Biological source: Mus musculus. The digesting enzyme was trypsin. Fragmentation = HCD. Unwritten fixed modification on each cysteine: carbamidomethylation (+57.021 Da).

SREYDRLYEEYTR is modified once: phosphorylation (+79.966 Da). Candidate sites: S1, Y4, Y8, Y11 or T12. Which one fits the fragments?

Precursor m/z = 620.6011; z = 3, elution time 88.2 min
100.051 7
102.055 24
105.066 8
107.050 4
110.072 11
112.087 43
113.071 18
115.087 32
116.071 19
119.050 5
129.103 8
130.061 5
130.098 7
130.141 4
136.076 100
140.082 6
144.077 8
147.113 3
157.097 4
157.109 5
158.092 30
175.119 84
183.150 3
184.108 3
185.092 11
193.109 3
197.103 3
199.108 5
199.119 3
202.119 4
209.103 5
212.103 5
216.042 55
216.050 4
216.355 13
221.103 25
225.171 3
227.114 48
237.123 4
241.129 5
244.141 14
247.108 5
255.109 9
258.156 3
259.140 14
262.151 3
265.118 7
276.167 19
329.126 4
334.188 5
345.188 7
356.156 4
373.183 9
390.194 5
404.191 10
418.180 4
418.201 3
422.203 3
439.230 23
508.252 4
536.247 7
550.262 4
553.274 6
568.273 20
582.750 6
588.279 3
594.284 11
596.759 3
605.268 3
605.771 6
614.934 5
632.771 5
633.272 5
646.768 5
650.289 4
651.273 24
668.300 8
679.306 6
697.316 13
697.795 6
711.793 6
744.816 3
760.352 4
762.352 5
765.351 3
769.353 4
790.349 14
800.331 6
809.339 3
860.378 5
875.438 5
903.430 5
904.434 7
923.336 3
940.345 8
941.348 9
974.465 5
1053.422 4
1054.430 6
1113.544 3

Answer: Y8 (SREYDRLY[Phospho]EEYTR). Putting the modification on Y8 matches y3 at 439.230, y4 at 568.273 and y5 at 697.316; putting it on Y11 does not. Agreement with b6^2 at 404.191, b5 at 651.273 and y6 at 940.345 is found for Y8 but not for Y4. For y2 at 276.167, y3 at 439.230 and y4 at 568.273, Y8 gives a match and placement on T12 gives none.

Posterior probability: 99%
Interpreted peaks: 102.055 (E immonium); 112.087 (R-17 immonium); 136.076 (Y immonium); 157.109 (y1-18); 158.092 (y1-17); 175.119 (y1); 216.042 (Y(ph) immonium); 227.114 (b2-17); 237.123 (int(YT-28)); 244.141 (b2); 247.108 (int(YT-18)); 258.156 (y2-18); 259.140 (y2-17); 265.118 (int(YT)); 276.167 (y2); 345.188 (a3); 356.156 (b3-17); 373.183 (b3); 404.191 (b6^2); 422.203 (y3-17); 439.230 (y3); 508.252 (a4); 536.247 (b4); 550.262 (y4-18); 568.273 (y4); 596.759 (y8-17^2); 605.268 (y8^2); 614.934 (p-17^3); 646.768 (b9^2); 651.273 (b5); 679.306 (y5-18); 697.316 (y5); 790.349 (b6-17); 903.430 (b7-17); 940.345 (y6); 941.348 (y6+i); 1053.422 (y7)